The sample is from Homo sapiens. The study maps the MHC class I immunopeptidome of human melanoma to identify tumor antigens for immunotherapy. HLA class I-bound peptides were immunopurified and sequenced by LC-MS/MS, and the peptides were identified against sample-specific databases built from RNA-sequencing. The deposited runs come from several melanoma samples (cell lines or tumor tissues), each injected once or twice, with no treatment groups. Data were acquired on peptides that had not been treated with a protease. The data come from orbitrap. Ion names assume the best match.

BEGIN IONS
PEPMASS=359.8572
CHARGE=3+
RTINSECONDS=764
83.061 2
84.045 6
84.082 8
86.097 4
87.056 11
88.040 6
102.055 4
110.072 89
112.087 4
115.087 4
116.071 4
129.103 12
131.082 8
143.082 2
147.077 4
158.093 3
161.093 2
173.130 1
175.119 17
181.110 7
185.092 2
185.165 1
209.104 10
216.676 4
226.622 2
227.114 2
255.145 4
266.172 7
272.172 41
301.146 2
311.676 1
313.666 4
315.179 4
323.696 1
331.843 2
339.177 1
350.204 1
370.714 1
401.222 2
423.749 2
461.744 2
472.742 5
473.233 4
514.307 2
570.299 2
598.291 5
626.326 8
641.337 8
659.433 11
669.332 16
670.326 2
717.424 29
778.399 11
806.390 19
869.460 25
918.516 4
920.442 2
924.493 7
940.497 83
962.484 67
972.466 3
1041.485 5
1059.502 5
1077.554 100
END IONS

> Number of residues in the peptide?
Residue count: 9.

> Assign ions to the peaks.
175.119 is y1, 272.172 is y2, 626.326 is y5, 313.666 is y5++, 869.460 is y7, 940.497 is y8, 209.104 is b2, 226.622 is b4++, 339.177 is b6++, 806.390 is b7, 158.093 is y1-NH3, 255.145 is y2-NH3, 461.744 is y8-H2O++, 181.110 is a2, 778.399 is a7, 1077.554 is prec, 315.179 is internal ASR, 84.045 is immonium E-H2O, 102.055 is immonium E, 110.072 is immonium H, 112.087 is immonium R-NH3

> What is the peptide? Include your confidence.
HASRPQEPR
How sure: near certain, 99%

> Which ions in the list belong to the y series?
y1, y2, y5, y7 and y8.

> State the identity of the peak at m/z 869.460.
Ion: y7. m/z: 869.460. Corresponds to the last 7 residues (SRPQEPR), charge 1+.

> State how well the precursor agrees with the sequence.
Since the calculated m/z is 359.8565, the error works out to +2.1 ppm.